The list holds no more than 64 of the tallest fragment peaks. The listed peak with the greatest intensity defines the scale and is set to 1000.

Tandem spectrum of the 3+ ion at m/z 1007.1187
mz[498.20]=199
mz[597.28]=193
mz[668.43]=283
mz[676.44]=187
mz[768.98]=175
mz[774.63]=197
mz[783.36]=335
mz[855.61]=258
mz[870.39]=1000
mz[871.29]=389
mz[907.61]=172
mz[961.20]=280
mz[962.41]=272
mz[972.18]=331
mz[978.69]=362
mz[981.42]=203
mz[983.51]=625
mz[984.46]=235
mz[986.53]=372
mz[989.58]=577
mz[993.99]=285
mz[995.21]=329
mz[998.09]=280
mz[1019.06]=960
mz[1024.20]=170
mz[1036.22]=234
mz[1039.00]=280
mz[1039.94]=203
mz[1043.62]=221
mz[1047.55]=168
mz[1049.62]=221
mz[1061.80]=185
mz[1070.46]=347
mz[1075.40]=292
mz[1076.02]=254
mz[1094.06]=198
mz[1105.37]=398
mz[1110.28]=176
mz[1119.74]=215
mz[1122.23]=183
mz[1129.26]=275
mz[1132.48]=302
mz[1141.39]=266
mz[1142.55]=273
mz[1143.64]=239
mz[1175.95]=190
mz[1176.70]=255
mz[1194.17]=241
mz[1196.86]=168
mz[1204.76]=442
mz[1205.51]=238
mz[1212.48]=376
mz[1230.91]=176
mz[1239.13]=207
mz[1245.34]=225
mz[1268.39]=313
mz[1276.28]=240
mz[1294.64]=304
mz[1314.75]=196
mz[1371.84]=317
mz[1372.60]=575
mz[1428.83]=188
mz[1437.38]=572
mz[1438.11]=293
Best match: YAFSPLLDAADEEEEENLISDAFDGMK - very likely
Modified residues: none
Calculated mass: 3018.3328 Da
Precursor mass error: +0.5 ppm
Cleavages seen: 11 of 26
Order not shown by the fragments: A2-S4, P5-D8, D11-L18, F23-G25
Peaks accounted for: {"597.28": "y5", "668.43": "y6", "783.36": "y7", "870.39": "y8", "871.29": "y8 13C", "907.61": "b8", "983.51": "y9", "984.46": "y9 13C", "1019.06": "b18++", "1049.62": "b10", "1110.28": "b20-H2O++", "1176.70": "b21++", "1212.48": "b22++", "1276.28": "y23++", "1371.84": "b25++", "1428.83": "y26++", "1437.38": "b26++"}

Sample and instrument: The biological source of the sample is Magallana gigas. Proteins were cut into peptides with trypsin. Note that fragmentation was by CID. Fragment masses are of low resolution, good to about 0.5 m/z.